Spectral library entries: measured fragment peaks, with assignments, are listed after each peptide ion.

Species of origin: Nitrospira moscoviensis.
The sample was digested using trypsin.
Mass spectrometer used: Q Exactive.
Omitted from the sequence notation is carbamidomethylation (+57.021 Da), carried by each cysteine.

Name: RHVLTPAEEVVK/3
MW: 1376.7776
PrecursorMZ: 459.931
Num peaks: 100
101.071 8
102.055 10 immonium E
104.053 92
110.071 39 immonium H
112.087 15 immonium R-NH3
115.086 11
129.102 41 y1-H2O
130.065 20
130.086 20 y1-NH3
136.075 51
139.098 9
141.101 15
143.118 5
146.060 6
147.112 31 y1
147.587 8 b2++
148.075 7
149.044 5
157.108 5
158.091 10
159.091 15
166.060 4
167.055 22
169.096 15
171.112 8
171.149 4
173.091 5
173.128 55 y3++
175.119 40
183.124 5
193.096 5
197.120 20 b3++
201.085 5
201.122 10
209.139 7
222.093 48
225.042 21
237.133 5
239.094 23
239.664 23
246.180 10 y2
253.662 16 b4++
259.091 7
259.139 15
267.115 94
274.186 5
276.165 6
277.139 10 b2-NH3
279.096 6
280.158 5
289.161 4
294.166 52 b2
295.107 5
295.181 25 b5-H2O++
298.138 15 int. PAE
299.060 19
304.185 7 b5++
329.709 4
330.127 7 int. AEE
345.214 6
345.249 6 y3
350.134 8
358.158 5 int. EEV
365.240 20 a3
372.193 10
375.225 4 b3-H2O
381.176 6
386.213 32 y7++
393.233 80 b3
399.181 4
422.200 6
427.181 30 int. PAEE
429.194 9 int. AEEV
436.192 9
439.228 12
471.265 22
474.289 5 y4
476.261 6
478.323 16 a4
498.252 8
506.318 31 b4
508.260 4
510.265 71
526.249 25 int. PAEEV
535.263 14
563.337 13
570.329 7
579.369 10 a5
589.356 14 b5-H2O
603.333 14 y5
607.366 10 b5
620.340 6
625.291 100
674.368 19 y6
702.317 6
719.347 36
771.424 34 y7
788.353 48
798.339 5
872.460 5 y8
P(correct): 0.99

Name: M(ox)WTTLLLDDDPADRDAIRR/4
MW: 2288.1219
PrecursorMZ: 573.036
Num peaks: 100
158.092 8 y1-NH3
159.075 10
159.090 32 immonium W
169.074 12
169.132 10
170.059 11
171.148 41
172.114 22
175.053 13
175.119 100 y1
185.091 15 int. TT-H2O
187.143 40 int. TL-CO
199.086 19
199.143 19
199.180 31 int. LL-CO
201.122 8
203.102 13 int. TT
215.138 22 int. TL
217.136 62
219.131 10
225.101 12
227.175 9 int. LL
232.140 10
242.128 33
245.130 14
258.173 40 y4++
261.089 11
262.826 8 y6+++
263.137 9
270.122 20 b2-CH4SO
272.170 15
273.133 14
298.174 28 int. TTL-H2O
306.126 50 a2
316.187 10 int. TTL
334.120 34 b2
351.527 10
357.198 79 y9+++
384.733 9 y6-H2O++
393.736 42 y6++
407.264 8
435.167 13 b3
448.240 12
457.246 34
458.307 12
505.280 26
509.923 9 y13+++
510.246 14
510.738 9
511.237 10
515.342 11 y4
517.286 15
517.780 18
518.206 8 b4-H2O
519.746 9
526.290 64 y9-H2O++
526.786 82 y9-NH3++
535.294 96 y9++
544.320 11
555.251 13 int. PADRD
564.259 10
565.270 10
567.283 10
575.298 12
583.803 13 y10-H2O++
584.297 17 y10-NH3++
585.300 19 y15+++
592.805 20 y10++
609.853 11
629.787 10
641.315 16 y11-H2O++
650.318 21 y11++
657.405 9
686.823 8
698.382 14 b6-CH4SO
698.833 15 y12-H2O++
699.335 16 y12-H2O++ M+1
699.827 15
707.835 19 y12++
708.333 23 y12++ M+1
715.888 15
716.387 25
723.881 10
755.369 23 y13-H2O++
759.403 62
764.378 26 y13++
770.419 11
788.441 11
799.374 8
809.435 11
812.412 10 y14-NH3++
820.923 13 y14++
853.452 8
895.474 12
898.466 11
899.462 27
901.427 21
959.496 13
960.488 12
1012.544 8
P(correct): 0.99